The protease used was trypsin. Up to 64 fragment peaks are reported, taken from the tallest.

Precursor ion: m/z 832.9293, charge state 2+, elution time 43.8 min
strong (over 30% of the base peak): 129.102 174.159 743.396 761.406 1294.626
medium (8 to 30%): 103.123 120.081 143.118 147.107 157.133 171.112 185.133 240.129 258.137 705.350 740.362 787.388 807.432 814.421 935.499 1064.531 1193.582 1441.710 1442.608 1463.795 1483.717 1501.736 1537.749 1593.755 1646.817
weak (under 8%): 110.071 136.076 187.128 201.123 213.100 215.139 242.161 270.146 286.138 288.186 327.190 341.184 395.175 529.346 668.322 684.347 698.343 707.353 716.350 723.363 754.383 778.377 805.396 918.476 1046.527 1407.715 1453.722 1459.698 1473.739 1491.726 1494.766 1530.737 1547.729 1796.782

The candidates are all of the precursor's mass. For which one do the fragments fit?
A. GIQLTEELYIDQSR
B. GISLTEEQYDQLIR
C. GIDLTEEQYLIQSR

B (GISLTEEQYDQLIR). Ion types: b and y; matched: 2 for A, 9 for B and 3 for C.

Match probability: 0.99
Labelled peaks:
529.346	y4
807.432	y6
935.499	y7
1064.531	y8
1193.582	y9
1294.626	y10
1407.715	y11
1494.766	y12
171.112	b2
918.476	y7-NH3
1046.527	y8-H2O
1473.739	b13-NH3
143.118	a2
136.076	Imm-Y